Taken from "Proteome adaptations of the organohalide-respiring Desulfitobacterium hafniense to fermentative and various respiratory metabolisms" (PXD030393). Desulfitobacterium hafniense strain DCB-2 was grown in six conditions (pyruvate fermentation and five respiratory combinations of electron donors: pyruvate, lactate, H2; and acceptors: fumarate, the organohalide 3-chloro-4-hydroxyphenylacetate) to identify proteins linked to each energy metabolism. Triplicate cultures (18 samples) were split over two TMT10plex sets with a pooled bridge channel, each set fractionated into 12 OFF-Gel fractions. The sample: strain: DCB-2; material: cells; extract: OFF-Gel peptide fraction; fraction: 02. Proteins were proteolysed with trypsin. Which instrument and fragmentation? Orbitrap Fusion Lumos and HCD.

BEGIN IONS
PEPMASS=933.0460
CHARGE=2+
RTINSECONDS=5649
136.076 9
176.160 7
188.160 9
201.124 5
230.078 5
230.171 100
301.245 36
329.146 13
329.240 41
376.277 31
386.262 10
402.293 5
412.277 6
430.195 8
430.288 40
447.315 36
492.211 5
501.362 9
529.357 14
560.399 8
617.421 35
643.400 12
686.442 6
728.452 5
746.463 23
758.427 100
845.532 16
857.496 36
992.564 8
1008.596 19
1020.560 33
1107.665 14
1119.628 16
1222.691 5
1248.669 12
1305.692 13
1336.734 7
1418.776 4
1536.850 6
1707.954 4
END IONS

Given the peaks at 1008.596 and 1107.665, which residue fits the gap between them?
A difference of 99.069 is observed; it matches valine (V), residue mass 99.068.

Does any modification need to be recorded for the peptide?
Yes. Modification list: a TMT 6/10/11-plex tag on the N-terminus and a TMT 6/10/11-plex tag on K13.

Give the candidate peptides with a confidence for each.
(tmt)-VTVNDVYVEGIAK(tmt)
Certainty: 99%
Alternatives: nothing close

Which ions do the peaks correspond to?
ion	m/z
immonium Y	136.076
int. TV	201.124
int. ND	230.078
intact tag	230.171
a1	301.245
int. VND	329.146
b1	329.240
y1	376.277
a2	402.293
b2-H2O	412.277
int. TVND	430.195
b2	430.288
y2	447.315
int. NDVY	492.211
a3	501.362
b3	529.357
y3	560.399
y4	617.421
b4	643.400
y5-H2O	728.452
y5	746.463
b5	758.427
y6	845.532
b6	857.496
a7	992.564
y7	1008.596
b7	1020.560
y8	1107.665
b8	1119.628
y9	1222.691
b9	1248.669
b10	1305.692
y10	1336.734
b11	1418.776
y12	1536.850